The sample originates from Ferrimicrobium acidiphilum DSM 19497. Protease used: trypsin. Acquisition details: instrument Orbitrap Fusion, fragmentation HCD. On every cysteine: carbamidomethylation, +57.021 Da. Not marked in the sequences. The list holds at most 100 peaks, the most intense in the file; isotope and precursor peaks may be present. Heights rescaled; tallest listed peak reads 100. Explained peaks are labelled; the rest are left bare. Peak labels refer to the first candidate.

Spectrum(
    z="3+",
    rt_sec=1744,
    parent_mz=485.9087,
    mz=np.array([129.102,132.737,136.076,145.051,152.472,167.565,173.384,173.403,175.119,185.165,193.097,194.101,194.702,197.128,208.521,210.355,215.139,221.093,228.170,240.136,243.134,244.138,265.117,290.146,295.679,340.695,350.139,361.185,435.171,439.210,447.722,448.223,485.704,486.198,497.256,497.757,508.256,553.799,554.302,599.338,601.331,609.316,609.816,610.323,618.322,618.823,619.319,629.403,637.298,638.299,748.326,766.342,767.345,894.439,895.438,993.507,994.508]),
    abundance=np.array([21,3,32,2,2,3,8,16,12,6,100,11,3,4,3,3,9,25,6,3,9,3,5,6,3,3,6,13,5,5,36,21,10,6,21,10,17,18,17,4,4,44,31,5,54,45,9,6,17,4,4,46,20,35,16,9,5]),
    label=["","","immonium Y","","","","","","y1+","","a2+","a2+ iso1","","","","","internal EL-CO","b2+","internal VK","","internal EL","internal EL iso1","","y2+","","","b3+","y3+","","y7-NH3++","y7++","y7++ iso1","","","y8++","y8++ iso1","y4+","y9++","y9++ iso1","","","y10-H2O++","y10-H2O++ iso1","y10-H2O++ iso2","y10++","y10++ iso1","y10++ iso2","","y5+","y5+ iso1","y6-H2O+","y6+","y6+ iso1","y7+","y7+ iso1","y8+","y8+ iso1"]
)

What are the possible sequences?
GYELVKEEFADR
Match confidence: confident

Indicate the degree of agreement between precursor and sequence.
With a calculated m/z of 485.9087, the error comes to +0.1 ppm.

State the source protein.
Isocitrate dehydrogenase [NADP] (icd2, A0A0D8FUQ2), residues 229 to 240.

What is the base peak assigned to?
m/z 193.097: a2+, the first 2 residues (GY), charge 1+, minus CO.

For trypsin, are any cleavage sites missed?
1 (after K6).